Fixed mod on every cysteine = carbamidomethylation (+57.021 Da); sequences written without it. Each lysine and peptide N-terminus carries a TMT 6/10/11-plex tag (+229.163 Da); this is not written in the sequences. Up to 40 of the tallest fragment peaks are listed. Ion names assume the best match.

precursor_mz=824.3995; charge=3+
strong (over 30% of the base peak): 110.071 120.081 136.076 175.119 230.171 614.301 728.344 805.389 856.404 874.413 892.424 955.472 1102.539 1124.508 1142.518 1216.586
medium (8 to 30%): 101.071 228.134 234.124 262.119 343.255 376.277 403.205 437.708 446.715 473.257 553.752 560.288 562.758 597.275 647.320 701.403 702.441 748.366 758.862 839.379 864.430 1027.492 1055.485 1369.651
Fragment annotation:
175.119 → y_1
403.205 → y_3
614.301 → y_5
728.344 → y_6
856.404 → y_7
955.472 → y_8
1102.539 → y_9
1216.586 → y_10
473.257 → b_2
560.288 → b_3
647.320 → b_4
748.366 → b_5
805.389 → b_6
892.424 → b_7
1055.485 → b_8
1142.518 → b_9
1369.651 → b_11
597.275 → y_5-NH3
839.379 → y_7-NH3
874.413 → b_7-H2O
1124.508 → b_9-H2O
864.430 → a_7
1027.492 → a_8
228.134 → int(IN)
234.124 → int(NF-CO)
262.119 → int(NF)
101.071 → imm Q
120.081 → imm F
136.076 → imm Y
230.171 → cleaved tag
Top hit: QDSSTGSYSINFVQNPNNNR, probability 99%
PTMs: only the fixed ones | Molecular formula: C100[13C]4H160N31[15N]O38 | Precursor mass error: +3.7 ppm | Bonds covered: 16 of 19 | Taxon: Rattus norvegicus | Neutral mass: 2470.177 Da

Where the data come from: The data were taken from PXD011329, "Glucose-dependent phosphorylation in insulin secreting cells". This one is from Rattus norvegicus. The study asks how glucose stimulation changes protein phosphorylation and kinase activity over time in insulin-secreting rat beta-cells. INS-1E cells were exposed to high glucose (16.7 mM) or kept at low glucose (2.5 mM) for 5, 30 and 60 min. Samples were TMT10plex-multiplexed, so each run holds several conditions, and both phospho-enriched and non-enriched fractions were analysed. Sample conditions: strain: INS-1E; material: cell lysate; medium: Krebs-Ringer bicarbonate HEPES buffer; extract: TiO2 phosphopeptide-enriched; multiplexed conditions: high glucose 16.7 mM and low glucose 2.5 mM at 5, 30 and 60 min. The protease here was trypsin. Spectra were acquired on LTQ Orbitrap Elite.